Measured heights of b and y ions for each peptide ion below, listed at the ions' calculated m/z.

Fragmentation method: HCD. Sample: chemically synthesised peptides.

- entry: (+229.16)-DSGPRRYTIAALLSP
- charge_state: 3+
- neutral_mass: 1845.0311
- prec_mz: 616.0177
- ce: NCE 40
  116.071:100 y1
  203.103:63 y2
  345.197:27 b1
  432.229:3 b2
  449.756:3 b6 2+
  489.251:2 b3
  581.812:4 b8 2+
  638.354:9 b9 2+
  673.873:37 b10 2+
  709.391:91 b11 2+
  742.405:2 b5
  751.428:4 y14 2+
  765.933:46 b12 2+
  822.475:10 b13 2+
  865.991:2 b14 2+

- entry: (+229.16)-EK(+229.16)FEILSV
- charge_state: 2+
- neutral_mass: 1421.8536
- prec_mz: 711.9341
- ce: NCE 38
  118.086:2 y1
  205.118:9 y2
  359.213:4 b1
  496.794:100 b4 2+
  553.337:48 b5 2+
  609.879:25 b6 2+
  653.395:8 b7 2+
  716.471:1 b2
  992.582:5 b4
  1064.655:2 y7
  1105.666:3 b5

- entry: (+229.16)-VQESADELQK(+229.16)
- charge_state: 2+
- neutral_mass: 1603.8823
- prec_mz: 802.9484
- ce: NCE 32
  329.239:100 b1
  376.276:75 y1
  457.297:47 b2
  504.334:45 y2
  586.340:57 b3
  617.418:43 y3
  673.372:25 b4
  744.409:20 b5
  746.461:88 y4
  859.436:96 b6
  861.488:27 y5
  932.525:22 y6
  988.478:47 b7
  1019.557:51 y7
  1101.562:33 b8
  1148.600:27 y8
  1229.621:29 b9
  1276.658:49 y9

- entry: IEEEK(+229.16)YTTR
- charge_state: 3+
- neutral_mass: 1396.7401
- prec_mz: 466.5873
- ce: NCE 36
  175.119:39 y1
  243.134:20 b2
  276.167:6 y2
  377.214:8 y3
  449.271:26 y5 2+
  513.793:27 y6 2+
  540.278:16 y4
  578.314:99 y7 2+
  642.835:100 y8 2+

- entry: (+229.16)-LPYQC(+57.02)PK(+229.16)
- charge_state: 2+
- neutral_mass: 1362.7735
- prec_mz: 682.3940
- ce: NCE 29
  343.254:83 b1
  376.276:2 y1
  440.307:2 b2
  473.328:22 y2
  511.271:29 y6 2+
  603.370:4 b3
  633.359:12 y3
  731.429:6 b4
  761.418:7 y4
  891.460:7 b5
  924.481:3 y5
  1021.534:100 y6

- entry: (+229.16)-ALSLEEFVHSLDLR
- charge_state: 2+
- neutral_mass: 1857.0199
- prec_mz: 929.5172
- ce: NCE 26
  175.119:16 y1
  288.203:100 y2
  301.207:14 b1
  403.230:4 y3
  414.291:13 b2
  501.323:7 b3
  603.346:6 y5
  614.407:6 b4
  740.405:10 y6
  743.450:9 b5
  785.919:3 b12 2+
  839.473:3 y7
  842.461:5 b13 2+
  872.493:10 b6
  986.542:7 y8
  1019.561:6 b7
  1115.584:7 y9
  1118.630:12 b8
  1244.627:8 y10
  1255.688:6 b9
  1357.711:5 y11
  1444.743:10 y12
  1557.827:5 y13
  1570.831:45 b12
  1683.916:5 b13

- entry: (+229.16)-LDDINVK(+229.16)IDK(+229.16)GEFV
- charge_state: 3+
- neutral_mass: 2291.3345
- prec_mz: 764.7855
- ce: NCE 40
  265.155:3 y2
  343.254:23 b1
  458.281:48 b2
  573.308:100 b3
  628.884:22 b7 2+
  685.426:11 b8 2+
  686.392:19 b4
  697.426:6 y8 2+
  742.940:40 b9 2+
  746.961:7 y9 2+
  800.435:32 b5
  803.982:8 y10 2+
  808.477:47 y5
  860.524:15 y11 2+
  899.504:21 b6
  918.038:8 y12 2+
  923.504:19 y6
  975.551:6 y13 2+
  1036.588:14 y7
  1256.761:4 b7

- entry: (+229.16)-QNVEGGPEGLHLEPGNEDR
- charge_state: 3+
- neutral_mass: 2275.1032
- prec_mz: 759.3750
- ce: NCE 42
  175.119:100 y1
  290.146:40 y2
  358.229:39 b1
  419.188:5 y3
  472.272:60 b2
  533.231:3 y4
  533.749:4 y9 2+
  571.340:38 b3
  590.253:9 y5
  674.346:3 b11 2+
  687.306:94 y6
  700.383:36 b4
  757.404:22 b5
  814.426:54 b6
  816.348:15 y7
  911.478:2 b7
  929.432:24 y8
  1040.521:11 b8
  1066.491:8 y9
  1097.542:26 b9
  1210.627:11 b10
  1236.597:2 y11